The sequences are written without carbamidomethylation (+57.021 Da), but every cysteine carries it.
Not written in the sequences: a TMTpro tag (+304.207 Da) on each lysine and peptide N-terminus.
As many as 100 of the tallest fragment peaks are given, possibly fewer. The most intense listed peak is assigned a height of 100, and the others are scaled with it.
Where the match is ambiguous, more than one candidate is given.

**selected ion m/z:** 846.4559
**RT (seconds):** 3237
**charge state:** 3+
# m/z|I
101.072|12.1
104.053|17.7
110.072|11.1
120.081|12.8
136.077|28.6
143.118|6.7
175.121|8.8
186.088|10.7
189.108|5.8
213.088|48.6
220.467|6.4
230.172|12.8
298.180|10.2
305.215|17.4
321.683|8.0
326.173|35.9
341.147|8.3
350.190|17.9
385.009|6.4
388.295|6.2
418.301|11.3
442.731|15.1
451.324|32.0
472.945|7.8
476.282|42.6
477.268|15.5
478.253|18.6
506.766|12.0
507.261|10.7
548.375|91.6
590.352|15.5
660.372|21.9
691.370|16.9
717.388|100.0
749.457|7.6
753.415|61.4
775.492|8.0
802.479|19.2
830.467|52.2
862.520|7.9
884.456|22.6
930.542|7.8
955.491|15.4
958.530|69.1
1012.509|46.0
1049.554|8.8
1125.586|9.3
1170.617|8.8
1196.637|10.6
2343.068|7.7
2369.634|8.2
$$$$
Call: GDLYMAGLAQGMYSNLPK
Conf.: confident
Explained intensity: 38% | Backbone bonds with an ion: 12 of 17 | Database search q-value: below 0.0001 | Measured neutral mass: 2536.346 Da
Fragment annotation: {"451.324": "y1", "548.375": "y2", "775.492": "y4", "862.520": "y5", "477.268": "b2", "590.352": "b3", "753.415": "b4", "884.456": "b5", "955.491": "b6", "1012.509": "b7", "1125.586": "b8", "1196.637": "b9", "101.072": "imm. Q", "104.053": "imm. M", "136.077": "imm. Y", "305.215": "cleaved tag"}

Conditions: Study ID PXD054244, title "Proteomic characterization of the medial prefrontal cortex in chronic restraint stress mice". Species of origin: Mus musculus. Recorded for this sample: material: medial prefrontal cortex. Digestion: trypsin. Acquired on Orbitrap Fusion Lumos.